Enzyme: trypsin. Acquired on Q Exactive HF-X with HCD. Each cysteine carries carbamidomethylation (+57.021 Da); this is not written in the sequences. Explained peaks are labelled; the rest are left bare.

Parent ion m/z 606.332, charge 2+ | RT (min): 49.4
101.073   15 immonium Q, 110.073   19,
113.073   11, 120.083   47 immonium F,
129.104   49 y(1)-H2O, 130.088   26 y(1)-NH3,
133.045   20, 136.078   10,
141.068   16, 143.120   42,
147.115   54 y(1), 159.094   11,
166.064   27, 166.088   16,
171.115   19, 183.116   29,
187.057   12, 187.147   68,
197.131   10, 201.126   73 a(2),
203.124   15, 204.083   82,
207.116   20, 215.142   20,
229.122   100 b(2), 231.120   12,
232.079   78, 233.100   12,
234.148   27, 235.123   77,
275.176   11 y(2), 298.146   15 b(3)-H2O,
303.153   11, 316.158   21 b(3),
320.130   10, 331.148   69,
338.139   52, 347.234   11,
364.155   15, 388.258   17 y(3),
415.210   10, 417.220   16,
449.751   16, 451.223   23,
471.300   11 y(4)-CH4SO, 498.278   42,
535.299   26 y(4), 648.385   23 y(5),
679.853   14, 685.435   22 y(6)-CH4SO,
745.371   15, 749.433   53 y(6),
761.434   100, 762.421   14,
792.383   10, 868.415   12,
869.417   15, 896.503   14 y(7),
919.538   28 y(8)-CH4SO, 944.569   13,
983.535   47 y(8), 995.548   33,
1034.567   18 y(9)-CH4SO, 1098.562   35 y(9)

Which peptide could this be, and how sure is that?
1) IDSFTIM(+15.99)LQK [0.99]
Probable co-eluting peptide: CAVMTFDPHPSMVLSK (3+), giving 232.079 (b(2)) | 234.148 (y(2)) | 331.148 (b(3)) | 347.234 (y(3)) | 761.434 (y(7)) | 995.548 (y(9))